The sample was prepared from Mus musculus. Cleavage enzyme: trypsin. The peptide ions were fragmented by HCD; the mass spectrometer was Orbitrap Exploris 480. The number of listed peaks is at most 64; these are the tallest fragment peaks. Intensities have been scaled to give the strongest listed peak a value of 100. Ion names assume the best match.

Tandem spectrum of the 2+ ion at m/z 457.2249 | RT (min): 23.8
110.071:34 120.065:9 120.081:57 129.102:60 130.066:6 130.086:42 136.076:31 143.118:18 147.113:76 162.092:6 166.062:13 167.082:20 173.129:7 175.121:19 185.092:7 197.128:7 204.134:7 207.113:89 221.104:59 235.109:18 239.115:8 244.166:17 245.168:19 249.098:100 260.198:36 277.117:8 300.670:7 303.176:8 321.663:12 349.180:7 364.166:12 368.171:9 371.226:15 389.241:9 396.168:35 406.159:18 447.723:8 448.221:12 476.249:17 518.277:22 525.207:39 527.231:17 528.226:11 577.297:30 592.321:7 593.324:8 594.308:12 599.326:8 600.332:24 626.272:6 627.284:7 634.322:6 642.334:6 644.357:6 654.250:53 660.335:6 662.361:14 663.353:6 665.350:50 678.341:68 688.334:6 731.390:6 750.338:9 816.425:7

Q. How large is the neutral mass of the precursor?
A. M = (m/z − 1.00728) × 2 = 912.435 Da.

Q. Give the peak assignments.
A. {"immonium H": 110.071, "immonium F": 120.081, "y1-H2O+": 129.102, "y1-NH3+": 130.086, "y1+": 147.113, "a2+": 221.104, "b2+": 249.098, "y2+": 260.198, "internal-FE": 277.117, "a3+": 368.171, "y3-H2O+": 371.226, "y3+": 389.241, "b3+": 396.168, "internal-FEE": 406.159, "prec-H2O++": 448.221, "y4+": 518.277, "b4+": 525.207, "b5+": 654.250, "y5+": 665.350}

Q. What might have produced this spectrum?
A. (pyro)-QHFEEIK (firm)